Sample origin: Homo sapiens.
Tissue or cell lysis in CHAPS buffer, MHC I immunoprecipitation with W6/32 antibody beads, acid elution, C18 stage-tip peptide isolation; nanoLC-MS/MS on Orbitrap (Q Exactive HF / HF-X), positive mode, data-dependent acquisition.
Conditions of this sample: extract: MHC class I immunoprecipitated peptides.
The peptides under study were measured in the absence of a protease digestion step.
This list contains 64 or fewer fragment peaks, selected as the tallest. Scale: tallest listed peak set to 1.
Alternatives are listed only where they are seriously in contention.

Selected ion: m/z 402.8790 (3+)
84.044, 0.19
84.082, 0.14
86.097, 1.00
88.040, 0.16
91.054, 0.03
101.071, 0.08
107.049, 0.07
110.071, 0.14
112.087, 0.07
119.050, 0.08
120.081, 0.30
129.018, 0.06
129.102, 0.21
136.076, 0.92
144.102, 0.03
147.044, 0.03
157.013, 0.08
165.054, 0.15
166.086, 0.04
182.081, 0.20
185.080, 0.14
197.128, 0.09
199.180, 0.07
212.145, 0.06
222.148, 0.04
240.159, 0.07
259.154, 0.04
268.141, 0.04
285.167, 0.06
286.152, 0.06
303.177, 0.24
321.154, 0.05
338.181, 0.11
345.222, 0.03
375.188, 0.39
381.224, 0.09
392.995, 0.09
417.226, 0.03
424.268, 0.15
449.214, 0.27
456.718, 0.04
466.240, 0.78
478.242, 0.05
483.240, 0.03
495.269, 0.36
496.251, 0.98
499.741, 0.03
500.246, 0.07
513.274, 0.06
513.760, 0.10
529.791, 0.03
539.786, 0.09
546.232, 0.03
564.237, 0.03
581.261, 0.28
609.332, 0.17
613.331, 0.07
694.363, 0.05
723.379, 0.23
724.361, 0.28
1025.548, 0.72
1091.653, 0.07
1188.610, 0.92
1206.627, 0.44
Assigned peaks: y1+ = 182.081 | y2+ = 338.181 | y3+ = 466.240 | y4+ = 581.261 | y5+ = 694.363 | y7++ = 483.240 | y8++ = 539.786 | b4+ = 513.274 | b8+ = 1025.548 | y2-NH3+ = 321.154 | y3-NH3+ = 449.214 | y4-NH3+ = 564.237 | b3-NH3+ = 381.224 | b4-H2O+ = 495.269 | b4-NH3+ = 496.251 | b5-NH3+ = 609.332 | b6-H2O+ = 723.379 | b6-NH3+ = 724.361 | a1+ = 101.071 | precursor+ = 1206.627 | internal QR = 285.167 | internal RDLD = 500.246 | immonium Q-NH3 = 84.044 | immonium L/I = 86.097 | immonium D = 88.040 | immonium R-NH3 = 112.087 | immonium Y = 136.076
Proposed sequence: QLRDLDQRY
Certainty: 99%
Other candidates: none
Modifications: none
Elemental formula: C51H83N17O17
Monoisotopic mass: 1205.6153 Da
Error: -0.1 ppm
Intensity explained: 65%
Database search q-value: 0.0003
Protein: TATA element modulatory factor (TMF1, P82094)
Precursor neutral mass: 1205.615 Da
Order not fixed by the main ion series: R3-D4